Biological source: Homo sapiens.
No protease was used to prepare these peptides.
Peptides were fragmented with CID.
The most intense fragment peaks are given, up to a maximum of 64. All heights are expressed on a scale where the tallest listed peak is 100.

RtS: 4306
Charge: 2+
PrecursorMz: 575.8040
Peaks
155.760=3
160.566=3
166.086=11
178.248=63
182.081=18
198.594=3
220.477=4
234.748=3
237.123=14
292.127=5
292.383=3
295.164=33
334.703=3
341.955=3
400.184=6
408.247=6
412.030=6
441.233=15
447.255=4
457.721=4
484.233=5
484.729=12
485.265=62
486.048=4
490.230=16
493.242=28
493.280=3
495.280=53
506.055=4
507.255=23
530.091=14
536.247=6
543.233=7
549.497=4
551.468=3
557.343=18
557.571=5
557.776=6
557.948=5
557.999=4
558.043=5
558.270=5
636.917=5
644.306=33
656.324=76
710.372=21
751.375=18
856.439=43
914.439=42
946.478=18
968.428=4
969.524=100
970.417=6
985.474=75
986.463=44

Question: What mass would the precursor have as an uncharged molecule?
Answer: From (m/z − 1.00728) × 2 we get 1149.593 Da.

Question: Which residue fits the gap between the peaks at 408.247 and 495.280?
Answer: A difference of 87.033 is observed; it matches serine (S), residue mass 87.032.

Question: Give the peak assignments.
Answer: b9 at 969.524, b6 at 656.324, y4 at 495.280, b8 at 856.439, y2 at 295.164, y6 at 710.372, y1 at 182.081, b4 at 441.233, y3 at 408.247

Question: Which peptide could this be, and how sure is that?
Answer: PTEISQSLLY
Posterior probability: 99%

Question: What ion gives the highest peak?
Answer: That peak, m/z 969.524, is b9: the first 9 residues (PTEISQSLL), charge 1+.

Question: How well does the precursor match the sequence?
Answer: The calculated m/z comes out at 575.8032, for an error of +1.5 ppm.